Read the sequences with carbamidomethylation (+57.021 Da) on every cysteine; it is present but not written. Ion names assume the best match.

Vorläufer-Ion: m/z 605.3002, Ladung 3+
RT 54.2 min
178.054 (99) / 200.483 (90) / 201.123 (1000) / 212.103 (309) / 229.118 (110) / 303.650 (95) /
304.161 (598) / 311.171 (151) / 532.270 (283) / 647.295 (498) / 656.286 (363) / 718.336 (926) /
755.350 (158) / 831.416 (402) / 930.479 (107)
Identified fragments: 304.161 y2 +ER, 532.270 y4 +LD, 647.295 y5 +D, 718.336 y6 +A, 831.416 y7 +L, 930.479 y8 +V, 229.118 b2 +DI, 755.350 b7, 201.123 a2, 212.103 int(PN), 311.171 int(PNV), 656.286 int(PNVSEE)
Best candidate: DIPNVSEEVLADLDER - very strong, 99%
Mods: none
Formula: C76H124N20O31
Error: +2.6 ppm
From protein: DNA-directed RNA polymerase subunit beta (rpoB, Q9L637)
Position in protein: 763-778
Species: Amycolatopsis mediterranei
Order not shown by the fragments: D1-I2, P3-E7, L13-D14, E15-R16

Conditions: The sample was taken from Amycolatopsis mediterranei S699. Sample conditions: material: cells. Proteins were subjected to digestion with trypsin. Acquisition instrument: Q Exactive.